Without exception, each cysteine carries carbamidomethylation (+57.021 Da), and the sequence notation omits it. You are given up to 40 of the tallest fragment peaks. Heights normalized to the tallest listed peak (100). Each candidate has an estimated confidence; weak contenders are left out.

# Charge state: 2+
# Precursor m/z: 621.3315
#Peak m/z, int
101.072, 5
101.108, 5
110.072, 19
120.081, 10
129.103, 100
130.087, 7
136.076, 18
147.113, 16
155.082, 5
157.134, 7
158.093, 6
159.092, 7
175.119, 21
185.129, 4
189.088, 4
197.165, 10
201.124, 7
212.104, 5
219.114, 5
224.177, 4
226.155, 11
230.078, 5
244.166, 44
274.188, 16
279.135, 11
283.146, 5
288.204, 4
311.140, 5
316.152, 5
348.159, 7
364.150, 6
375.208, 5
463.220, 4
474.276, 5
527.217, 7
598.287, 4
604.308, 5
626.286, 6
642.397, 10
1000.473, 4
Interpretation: KIYFTDVMPK
Estimated probability: 99%
Modified residues: none
Elemental formula: C59H92N12O15S
Theoretical neutral mass: 1240.6526 Da
Precursor mass error: -3.3 ppm
Bonds covered: 5 of 9
Protein match: Peroxisomal-coenzyme A synthetase (NCU08935, Q7S7F6)
Position in protein: 488-497
Species: Neurospora crassa
Measured neutral mass: 1240.648 Da
Order not fixed by the main ion series: K1-I2, Y3-D6
Peaks accounted for: 101.108 (a1), 120.081 (imm(F)), 129.103 (y1-18), 130.087 (y1-17), 136.076 (imm(Y)), 147.113 (y1), 224.177 (b2-18), 226.155 (y2-18), 244.166 (y2), 316.152 (internal TDV), 364.150 (internal FTD), 375.208 (y3), 463.220 (internal FTDV), 474.276 (y4), 527.217 (internal YFTD), 1000.473 (y8)

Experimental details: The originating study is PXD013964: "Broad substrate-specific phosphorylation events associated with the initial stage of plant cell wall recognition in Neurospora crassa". In terms of species, the sample is from Neurospora crassa. The sample: strain: FGSC 2489; genotype: wild type; medium: Vogel's salts, pre-grown on 2% sucrose; treatment: D-xylose; dose: 2 mM; time: 2 minute. The protease used was trypsin. Analysis was carried out on Q Exactive.